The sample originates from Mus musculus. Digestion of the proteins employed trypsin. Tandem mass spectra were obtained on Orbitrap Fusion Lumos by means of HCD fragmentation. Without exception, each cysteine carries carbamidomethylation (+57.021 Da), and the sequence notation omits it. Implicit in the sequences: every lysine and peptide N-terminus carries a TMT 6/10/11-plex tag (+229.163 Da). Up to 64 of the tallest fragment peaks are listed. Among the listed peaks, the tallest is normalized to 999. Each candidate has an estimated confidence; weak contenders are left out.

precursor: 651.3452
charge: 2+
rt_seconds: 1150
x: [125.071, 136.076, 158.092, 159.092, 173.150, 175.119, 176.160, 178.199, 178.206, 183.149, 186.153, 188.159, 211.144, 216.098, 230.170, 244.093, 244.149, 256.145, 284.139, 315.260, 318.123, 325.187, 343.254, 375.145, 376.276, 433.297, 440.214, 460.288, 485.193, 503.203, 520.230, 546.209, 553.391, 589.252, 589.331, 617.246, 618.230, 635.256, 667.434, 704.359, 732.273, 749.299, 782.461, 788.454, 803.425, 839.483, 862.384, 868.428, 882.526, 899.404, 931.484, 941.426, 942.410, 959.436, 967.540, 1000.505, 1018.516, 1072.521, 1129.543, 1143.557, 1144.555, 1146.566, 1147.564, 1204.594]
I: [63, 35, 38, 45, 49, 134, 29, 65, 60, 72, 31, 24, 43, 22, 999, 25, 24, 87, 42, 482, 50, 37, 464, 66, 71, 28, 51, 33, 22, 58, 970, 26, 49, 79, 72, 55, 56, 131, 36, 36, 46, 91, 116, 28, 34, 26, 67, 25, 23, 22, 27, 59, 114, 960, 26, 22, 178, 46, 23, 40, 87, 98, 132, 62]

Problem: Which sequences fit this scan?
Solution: IPLNN[Deamidated]GAGCR [99%]

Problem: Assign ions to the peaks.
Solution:
ion	m/z
y1	175.119
y5	520.230
y6	635.256
y7	749.299
y8	862.384
y9	959.436
b1	343.254
b3	553.391
b4	667.434
b5	782.461
b6	839.483
b8	967.540
y1-17	158.092
y2-17	318.123
y3-17	375.145
y5-17	503.203
y6-17	618.230
y7-17	732.273
y9-17	942.410
a1	315.260
int(PL-28)	183.149
int(PL)	211.144
int(N[Deamidated]GA)	244.093
int(PLN)	325.187
int(PLNN[Deamidated])	440.214
whole tag	230.170

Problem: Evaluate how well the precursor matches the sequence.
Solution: Calculated m/z 651.3453 implies an error of -0.2 ppm.

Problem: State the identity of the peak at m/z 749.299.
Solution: m/z 749.299 is identified as y7, representing the last 7 residues (NNGAGCR), charge 1+.

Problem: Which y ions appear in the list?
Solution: y1, y5, y6, y7, y8 and y9.